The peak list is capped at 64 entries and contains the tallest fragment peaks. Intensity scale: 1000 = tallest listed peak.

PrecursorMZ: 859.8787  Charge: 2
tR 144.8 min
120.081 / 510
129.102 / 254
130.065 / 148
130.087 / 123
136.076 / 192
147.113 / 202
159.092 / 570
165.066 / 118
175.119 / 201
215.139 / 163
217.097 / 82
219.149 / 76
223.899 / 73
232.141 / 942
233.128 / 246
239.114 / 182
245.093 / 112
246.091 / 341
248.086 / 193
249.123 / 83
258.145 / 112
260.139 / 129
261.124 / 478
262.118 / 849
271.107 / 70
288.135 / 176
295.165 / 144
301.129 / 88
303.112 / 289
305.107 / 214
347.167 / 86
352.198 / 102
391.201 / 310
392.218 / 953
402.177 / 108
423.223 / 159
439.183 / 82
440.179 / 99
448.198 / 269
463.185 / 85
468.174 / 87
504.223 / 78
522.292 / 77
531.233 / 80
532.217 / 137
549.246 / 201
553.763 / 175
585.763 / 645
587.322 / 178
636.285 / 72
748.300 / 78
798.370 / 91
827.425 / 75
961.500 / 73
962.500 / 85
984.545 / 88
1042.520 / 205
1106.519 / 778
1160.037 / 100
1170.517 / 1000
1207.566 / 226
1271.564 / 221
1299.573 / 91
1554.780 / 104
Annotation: 147.113 = y1 +K, 423.223 = y3 +FE, 522.292 = y4 +V, 798.370 = y6 +EM[Oxidation], 1170.517 = y9 +PM[Oxidation]Q, 585.763 = y9++, 1271.564 = y10 +T, 636.285 = y10++, 262.118 = b2 +FN, 448.198 = b3 +W, 549.246 = b4 +T, 129.102 = y1-H2O, 130.087 = y1-NH3, 258.145 = y2-H2O, 1106.519 = y9-CH4SO, 553.763 = y9-CH4SO++, 1207.566 = y10-CH4SO, 245.093 = b2-NH3, 531.233 = b4-H2O, 532.217 = b4-NH3, 402.177 = internal NWT, 748.300 = internal PM[Oxidation]QEM[Oxidation]V, 120.081 = immonium F, 159.092 = immonium W
Sequences that fit:
#1 FNWTPM[Oxidation]QEM[Oxidation]VFEK, 99%
Modifications: oxidation on M6 and oxidation on M9; Chemical formula: C78H111N17O23S2; Calculated monoisotopic mass: 1717.7480 Da; Precursor mass error: -3.0 ppm; Explained intensity: 48%; Backbone bonds with an ion: 7 of 12; Organism: Drosophila melanogaster; Observed mass: 1717.743 Da; Order taken from the database: F1-N2, P5-Q7, E8-M9, F11-E12

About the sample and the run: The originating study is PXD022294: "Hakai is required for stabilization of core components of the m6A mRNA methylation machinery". The sample under study is from Drosophila melanogaster. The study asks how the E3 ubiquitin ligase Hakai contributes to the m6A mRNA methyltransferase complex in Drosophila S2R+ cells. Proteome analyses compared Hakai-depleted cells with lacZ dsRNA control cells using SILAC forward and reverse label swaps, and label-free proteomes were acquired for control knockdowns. Sample conditions: strain: S2R+; material: cells; genotype: control knockdown (lacZ dsRNA). Digestion enzyme: trypsin. Instrument and fragmentation method: Q Exactive Plus, HCD.